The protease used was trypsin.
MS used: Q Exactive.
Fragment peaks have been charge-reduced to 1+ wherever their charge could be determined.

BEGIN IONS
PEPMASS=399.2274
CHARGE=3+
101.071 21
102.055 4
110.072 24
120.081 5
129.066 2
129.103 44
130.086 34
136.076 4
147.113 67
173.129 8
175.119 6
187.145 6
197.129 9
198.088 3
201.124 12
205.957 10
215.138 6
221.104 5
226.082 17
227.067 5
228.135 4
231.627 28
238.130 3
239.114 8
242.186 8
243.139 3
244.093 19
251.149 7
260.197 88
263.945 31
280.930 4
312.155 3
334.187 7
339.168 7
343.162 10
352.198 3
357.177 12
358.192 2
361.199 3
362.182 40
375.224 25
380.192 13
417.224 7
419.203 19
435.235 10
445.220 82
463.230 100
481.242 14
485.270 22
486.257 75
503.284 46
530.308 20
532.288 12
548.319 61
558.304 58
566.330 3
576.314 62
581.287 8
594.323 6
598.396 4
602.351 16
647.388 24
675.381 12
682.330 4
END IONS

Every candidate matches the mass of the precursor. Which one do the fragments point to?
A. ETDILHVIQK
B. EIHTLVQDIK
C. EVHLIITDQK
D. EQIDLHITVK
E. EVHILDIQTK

Candidate B: EIHTLVQDIK. b and y ions matched in the spectrum: 1 for A, 9 for B, 1 for C, 1 for D and 1 for E.

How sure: 0.99
Marked peaks: {"y1": 147.113, "y2": 260.197, "y3": 375.224, "y4": 503.284, "y5": 602.351, "b2": 243.139, "b3": 380.192, "b4": 481.242, "b5": 594.323, "y1-H2O": 129.103, "y1-NH3": 130.086, "y2-H2O": 242.186, "y3-NH3": 358.192, "y4-H2O": 485.270, "y4-NH3": 486.257, "b3-H2O": 362.182, "b4-H2O": 463.230, "b5-H2O": 576.314, "b6-H2O": 675.381, "a1": 102.055, "a2": 215.138, "a3": 352.198, "a5": 566.330, "int. HT-H2O": 221.104, "int. VQ": 228.135, "int. HT": 239.114, "int. QD": 244.093, "int. IH": 251.149, "int. VQD": 343.162, "int. QDI": 357.177, "Q immonium": 101.071, "H immonium": 110.072}